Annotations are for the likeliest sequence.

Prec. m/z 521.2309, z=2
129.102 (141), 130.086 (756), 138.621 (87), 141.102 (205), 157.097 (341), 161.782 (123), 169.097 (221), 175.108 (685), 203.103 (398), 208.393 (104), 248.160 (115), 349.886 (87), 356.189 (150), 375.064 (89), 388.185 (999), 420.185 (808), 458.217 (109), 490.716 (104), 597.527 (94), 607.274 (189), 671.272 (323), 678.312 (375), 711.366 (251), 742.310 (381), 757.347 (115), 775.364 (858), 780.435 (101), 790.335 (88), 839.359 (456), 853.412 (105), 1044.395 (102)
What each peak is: y2 248.160 | y5 671.272 | y6 742.310 | y7 839.359 | y7++ 420.185 | b2 203.103 | y1-H2O 129.102 | y1-NH3 130.086 | y5-CH4SO 607.274 | y6-CH4SO 678.312 | y7-CH4SO 775.364 | y7-CH4SO++ 388.185 | a2 175.108 | int(PA-CO) 141.102 | int(PA) 169.097
Top candidate: TTPAM[Oxidation]EM[Oxidation]TK - 98%
Formula: C41H72N10O17S2 | Mass error: -4.4 ppm | Bonds covered: 4 of 8 | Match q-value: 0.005

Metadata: The sample is from Marchantia polymorpha. Proteins were subjected to digestion with trypsin. Which instrument and fragmentation? Orbitrap Exploris 480 and HCD.